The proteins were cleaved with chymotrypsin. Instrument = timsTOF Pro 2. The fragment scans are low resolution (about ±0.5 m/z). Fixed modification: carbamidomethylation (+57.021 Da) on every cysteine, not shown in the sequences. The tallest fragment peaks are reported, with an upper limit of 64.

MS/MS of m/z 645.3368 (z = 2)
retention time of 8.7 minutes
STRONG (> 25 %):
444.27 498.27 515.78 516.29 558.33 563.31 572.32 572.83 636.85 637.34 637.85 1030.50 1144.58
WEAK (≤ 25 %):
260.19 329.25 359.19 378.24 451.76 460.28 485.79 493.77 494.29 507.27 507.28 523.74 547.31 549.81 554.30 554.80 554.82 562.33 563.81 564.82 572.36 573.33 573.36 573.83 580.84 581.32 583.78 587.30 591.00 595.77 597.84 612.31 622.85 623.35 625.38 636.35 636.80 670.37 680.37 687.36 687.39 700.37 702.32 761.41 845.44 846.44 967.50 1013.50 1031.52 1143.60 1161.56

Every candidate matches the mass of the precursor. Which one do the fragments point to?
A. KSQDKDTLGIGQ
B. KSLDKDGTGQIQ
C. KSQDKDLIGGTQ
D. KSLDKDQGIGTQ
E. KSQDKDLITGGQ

B, that is, KSLDKDGTGQIQ. b and y ion matches: 6 for A, 13 for B, 6 for C, 8 for D and 6 for E.

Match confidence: almost certain, 99%
Ion assignments:
- y2+ +IQ, 260.19
- y8+, 846.44
- y11+ +SLD, 1161.56
- y11++, 581.32
- b3+ +KSL, 329.25
- b4+ +D, 444.27
- b5+ +K, 572.32
- b6+ +D, 687.36
- b8+ +GT, 845.44
- b10+ +GQ, 1030.50
- b10++, 515.78
- b11+ +I, 1143.60
- y7-H2O+, 700.37
- y11-NH3+, 1144.58
- b5-H2O+, 554.30
- b6-NH3+, 670.37
- b10-NH3+, 1013.50
- precursor-H2O++, 636.35
- b10+ isotope, 1031.52